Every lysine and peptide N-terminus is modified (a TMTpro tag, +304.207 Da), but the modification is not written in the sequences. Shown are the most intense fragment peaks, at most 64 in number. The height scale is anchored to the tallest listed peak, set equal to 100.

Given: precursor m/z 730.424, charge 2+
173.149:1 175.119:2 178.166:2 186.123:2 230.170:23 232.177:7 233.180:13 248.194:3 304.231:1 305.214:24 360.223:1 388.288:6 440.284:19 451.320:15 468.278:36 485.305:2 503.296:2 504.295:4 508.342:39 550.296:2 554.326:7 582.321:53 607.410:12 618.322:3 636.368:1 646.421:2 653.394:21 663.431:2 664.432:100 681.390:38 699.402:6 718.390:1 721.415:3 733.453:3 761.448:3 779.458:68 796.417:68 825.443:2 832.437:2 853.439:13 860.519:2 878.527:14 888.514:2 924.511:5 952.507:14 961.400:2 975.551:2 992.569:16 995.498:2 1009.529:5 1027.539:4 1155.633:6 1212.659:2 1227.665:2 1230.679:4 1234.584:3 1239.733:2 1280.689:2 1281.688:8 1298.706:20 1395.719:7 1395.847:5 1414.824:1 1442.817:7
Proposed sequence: YNVN[Deamidated]GVGK [near certain]
PTMs: deamidation on N4 | Formula: C53[13C]14H108N12[15N]4O19 | Calculated mass: 1458.8328 Da | Intensity explained: 77% | Bond coverage: 7 of 7 | Precursor neutral mass: 1458.833 Da | Order not shown by the fragments: none
Identified fragments:
173.149 1 ?
175.119 2 ?
178.166 2 ?
186.123 2 ?
230.170 23 ?
232.177 7 ?
233.180 13 ?
248.194 3 ?
304.231 1 ?
305.214 24 cleaved tag
360.223 1 ?
388.288 6 ?
440.284 19 a1
451.320 15 y1
468.278 36 b1
485.305 2 ?
503.296 2 ?
504.295 4 ?
508.342 39 y2
550.296 2 ?
554.326 7 a2
582.321 53 b2
607.410 12 y3
618.322 3 ?
636.368 1 ?
646.421 2 y4-H2O
653.394 21 a3
663.431 2 ?
664.432 100 y4
681.390 38 b3
699.402 6 ?
718.390 1 ?
721.415 3 parent-H2O 2+
733.453 3 ?
761.448 3 ?
779.458 68 y5
796.417 68 b4
825.443 2 a5
832.437 2 ?
853.439 13 b5
860.519 2 ?
878.527 14 y6
888.514 2 ?
924.511 5 a6
952.507 14 b6
961.400 2 ?
975.551 2 y7-NH3
992.569 16 y7
995.498 2 ?
1009.529 5 b7
1027.539 4 ?
1155.633 6 ?
1212.659 2 ?
1227.665 2 ?
1230.679 4 ?
1234.584 3 ?
1239.733 2 ?
1280.689 2 ?
1281.688 8 ?
1298.706 20 ?
1395.719 7 ?
1395.847 5 ?
1414.824 1 ?
1442.817 7 ?

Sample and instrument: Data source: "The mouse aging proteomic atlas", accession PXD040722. Sample origin: Mus musculus. Sample details: strain: C57BL/6J; genotype: wild type; mixed in run: ages 6, 15, 24 and 30 months. For digestion, trypsin was used. MS/MS acquired on Orbitrap Fusion Lumos.